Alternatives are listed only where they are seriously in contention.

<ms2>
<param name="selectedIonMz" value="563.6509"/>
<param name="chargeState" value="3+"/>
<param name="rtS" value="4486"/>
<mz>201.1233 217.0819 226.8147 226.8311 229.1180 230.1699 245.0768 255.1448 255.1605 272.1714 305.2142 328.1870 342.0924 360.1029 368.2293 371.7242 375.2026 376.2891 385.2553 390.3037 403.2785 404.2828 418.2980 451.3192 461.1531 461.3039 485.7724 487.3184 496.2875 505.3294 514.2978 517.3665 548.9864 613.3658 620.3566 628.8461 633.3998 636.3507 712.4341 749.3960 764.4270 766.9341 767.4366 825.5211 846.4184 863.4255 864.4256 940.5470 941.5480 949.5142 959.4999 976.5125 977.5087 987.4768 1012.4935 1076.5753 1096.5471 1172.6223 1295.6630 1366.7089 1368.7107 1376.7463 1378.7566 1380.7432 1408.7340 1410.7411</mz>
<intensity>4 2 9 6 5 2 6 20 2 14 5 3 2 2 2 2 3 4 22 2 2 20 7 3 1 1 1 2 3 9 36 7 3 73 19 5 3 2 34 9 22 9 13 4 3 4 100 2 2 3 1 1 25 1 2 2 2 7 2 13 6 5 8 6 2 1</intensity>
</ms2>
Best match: (tmtpro)-VTDEDLVVEIPR
Estimated confidence: confident
Modified residues: a TMTpro tag on the N-terminus
Formula: C68[13C]7H126N16[15N]2O25
Calculated monoisotopic mass: 1687.9317 Da
Intensity explained: 73%
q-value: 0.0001
Neutral mass: 1687.931 Da
Residues the ladder does not order: P11-R12
Peaks accounted for: DL-CO internal 201.1233, TD internal 217.0819, DL internal 229.1180, DE internal 245.0768, y2-NH3 255.1448, y2 272.1714, whole tag 305.2142, DLV internal 328.1870, DED-H2O internal 342.0924, DED internal 360.1029, y3-NH3 368.2293, a1 376.2891, y3 385.2553, b1 404.2828, TDED internal 461.1531, b2-H2O 487.3184, y4-H2O 496.2875, b2 505.3294, y4 514.2978, y5 613.3658, b3 620.3566, y6 712.4341, b4 749.3960, y7 825.5211, b5-H2O 846.4184, b5 864.4256, y8 940.5470, y8 13C 941.5480, a6 949.5142, b6-H2O 959.4999, b6 977.5087, b7 1076.5753

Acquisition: The proteins were cleaved with trypsin. For these measurements the instrument was Orbitrap Fusion Lumos.